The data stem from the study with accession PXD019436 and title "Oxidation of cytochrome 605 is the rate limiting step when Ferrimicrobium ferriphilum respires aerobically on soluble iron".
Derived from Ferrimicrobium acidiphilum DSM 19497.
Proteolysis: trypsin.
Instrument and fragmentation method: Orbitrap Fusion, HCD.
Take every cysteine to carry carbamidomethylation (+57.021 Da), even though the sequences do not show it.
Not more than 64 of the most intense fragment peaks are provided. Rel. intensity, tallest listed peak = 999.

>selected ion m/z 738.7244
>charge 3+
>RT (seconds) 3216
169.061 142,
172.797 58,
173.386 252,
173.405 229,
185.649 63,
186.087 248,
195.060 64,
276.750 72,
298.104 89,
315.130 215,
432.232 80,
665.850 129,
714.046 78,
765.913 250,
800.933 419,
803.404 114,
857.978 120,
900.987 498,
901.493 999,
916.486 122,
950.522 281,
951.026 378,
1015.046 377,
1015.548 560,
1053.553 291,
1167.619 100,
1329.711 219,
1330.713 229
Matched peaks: {"432.232": "y3", "803.404": "y6", "916.486": "y7", "1053.553": "y8", "1329.711": "y10", "800.933": "y13++", "900.987": "y15++", "950.522": "y16++", "1015.046": "y17++", "186.087": "b2", "315.130": "b3", "169.061": "b2-NH3", "298.104": "b3-NH3", "901.493": "y15++ 13C", "951.026": "y16++ 13C", "1015.548": "y17++ 13C", "1330.713": "y10 13C"}
Interpretation: GQEVSLASIYIHLIEEWAR
P(correct): 99%
Mods: none
Molecular formula: C101H156N26O30
Monoisotopic mass: 2213.1481 Da
Explained intensity: 79%
Bonds covered: 9 of 18
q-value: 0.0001
Protein match: DinB superfamily protein (FEAC_25390, A0A0D8FTV7)
Taxon: Ferrimicrobium acidiphilum
Order not shown by the fragments: G1-Q2, S5-L6, A7-I9, Y10-I11, I14-E16, W17-R19